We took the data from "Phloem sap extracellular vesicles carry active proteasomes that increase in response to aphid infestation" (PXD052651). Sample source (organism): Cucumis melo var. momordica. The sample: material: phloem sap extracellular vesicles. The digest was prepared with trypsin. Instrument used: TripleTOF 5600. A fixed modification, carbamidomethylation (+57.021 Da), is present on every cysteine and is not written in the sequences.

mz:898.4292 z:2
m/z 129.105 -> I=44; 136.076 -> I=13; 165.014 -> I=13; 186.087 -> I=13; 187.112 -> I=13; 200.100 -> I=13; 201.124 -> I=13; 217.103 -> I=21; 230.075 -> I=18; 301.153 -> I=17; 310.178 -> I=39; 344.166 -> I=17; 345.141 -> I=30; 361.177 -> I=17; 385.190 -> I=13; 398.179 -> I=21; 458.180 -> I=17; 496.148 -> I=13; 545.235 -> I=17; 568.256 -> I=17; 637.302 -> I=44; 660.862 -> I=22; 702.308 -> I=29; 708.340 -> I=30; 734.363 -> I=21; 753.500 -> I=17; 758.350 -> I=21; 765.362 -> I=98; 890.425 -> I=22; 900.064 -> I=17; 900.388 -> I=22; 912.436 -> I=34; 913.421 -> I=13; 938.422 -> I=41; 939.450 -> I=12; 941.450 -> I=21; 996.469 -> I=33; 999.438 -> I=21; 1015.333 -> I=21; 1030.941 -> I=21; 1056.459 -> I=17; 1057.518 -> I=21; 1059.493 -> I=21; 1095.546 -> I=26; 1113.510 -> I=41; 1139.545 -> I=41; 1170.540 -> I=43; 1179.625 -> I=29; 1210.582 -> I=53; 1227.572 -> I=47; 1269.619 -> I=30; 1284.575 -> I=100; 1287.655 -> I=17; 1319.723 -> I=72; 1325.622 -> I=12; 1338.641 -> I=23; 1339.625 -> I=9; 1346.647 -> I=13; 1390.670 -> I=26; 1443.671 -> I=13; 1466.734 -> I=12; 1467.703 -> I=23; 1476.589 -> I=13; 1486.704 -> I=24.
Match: ISEGAAESLHVDNYKY (prob. 0.90)
Modified residues: none
Formula: C79H118N20O28
Explained intensity: 11%
Bonds covered: 5 of 15
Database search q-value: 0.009
Organism: Cucumis melo
Precursor neutral mass: 1794.844 Da
Order taken from the database: I1-S2, E3-A5, A6-L9, H10-V11, D12-Y14, K15-Y16
Identified fragments: 310.18 = y2 +KY; 702.31 = y5 +DNY; 938.42 = y7 +HV; 1338.64 = y11; 201.12 = b2 +IS; 1486.70 = b14; 136.08 = Y immonium